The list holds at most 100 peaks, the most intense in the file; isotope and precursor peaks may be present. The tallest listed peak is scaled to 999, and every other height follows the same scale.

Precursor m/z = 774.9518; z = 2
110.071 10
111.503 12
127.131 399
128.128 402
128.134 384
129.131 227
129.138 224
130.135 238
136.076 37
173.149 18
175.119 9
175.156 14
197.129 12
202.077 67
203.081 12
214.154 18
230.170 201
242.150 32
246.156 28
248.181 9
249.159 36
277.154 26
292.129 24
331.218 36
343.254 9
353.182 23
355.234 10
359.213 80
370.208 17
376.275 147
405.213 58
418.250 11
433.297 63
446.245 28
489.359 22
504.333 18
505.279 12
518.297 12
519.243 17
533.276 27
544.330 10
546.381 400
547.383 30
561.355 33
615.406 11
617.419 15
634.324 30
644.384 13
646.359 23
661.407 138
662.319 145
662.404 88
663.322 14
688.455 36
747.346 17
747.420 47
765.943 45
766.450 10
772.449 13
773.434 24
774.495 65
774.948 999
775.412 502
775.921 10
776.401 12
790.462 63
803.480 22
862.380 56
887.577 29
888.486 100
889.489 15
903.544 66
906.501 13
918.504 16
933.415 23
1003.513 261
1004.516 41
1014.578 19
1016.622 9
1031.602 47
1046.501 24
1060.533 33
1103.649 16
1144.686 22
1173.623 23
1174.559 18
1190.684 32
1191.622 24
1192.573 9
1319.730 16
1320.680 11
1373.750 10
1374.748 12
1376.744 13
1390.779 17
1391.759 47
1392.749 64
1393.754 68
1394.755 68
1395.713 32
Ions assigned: 376.275 y1 +K[+229.1629], 433.297 y2 +G, 561.355 y3 +Q, 790.462 y5 +QT, 903.544 y6 +I, 1031.602 y7 +Q, 1144.686 y8 +L, 277.154 b2 +LY, 405.213 b3 +Q, 518.297 b4 +L, 646.359 b5 +Q, 1173.623 b10, 544.330 y3-NH3, 772.449 y5-H2O, 1014.578 y7-NH3, 249.159 a2, 765.943 p-H2O^2, 774.948 p^2, 355.234 int. LQI, 370.208 int. QLQ, 136.076 Imm-Y, 230.170 intact tag, 127.131 tag reporter, 128.128 tag reporter, 128.134 tag reporter, 129.131 tag reporter, 129.138 tag reporter, 130.135 tag reporter, 766.450 p-H2O^2 M+1
Call: LYQLQIQTQGK[+229.1629] [confident, 99%]
PTMs: a TMT 6/10/11-plex tag on K11; Calculated monoisotopic mass: 1547.8874 Da; Precursor mass error: +1.0 ppm; Explained intensity: 54%; Bond coverage: 8 of 10; Protein: Aminoglycoside phosphotransferase (EG352_16350, A0AAD0YYJ8); Residues: 118-128; Observed mass: 1547.889 Da

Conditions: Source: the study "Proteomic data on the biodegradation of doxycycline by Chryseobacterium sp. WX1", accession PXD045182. Species sampled: Chryseobacterium sp. P567. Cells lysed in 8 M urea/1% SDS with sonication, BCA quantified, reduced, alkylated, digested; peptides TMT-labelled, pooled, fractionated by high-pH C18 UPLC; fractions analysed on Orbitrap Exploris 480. Recorded for this sample: strain: WX1; material: cells; time: 24 h; medium: doxycycline degradation medium. The protein sample was treated with trypsin for digestion. MS instrument: Orbitrap Exploris 480 | fragmentation: HCD.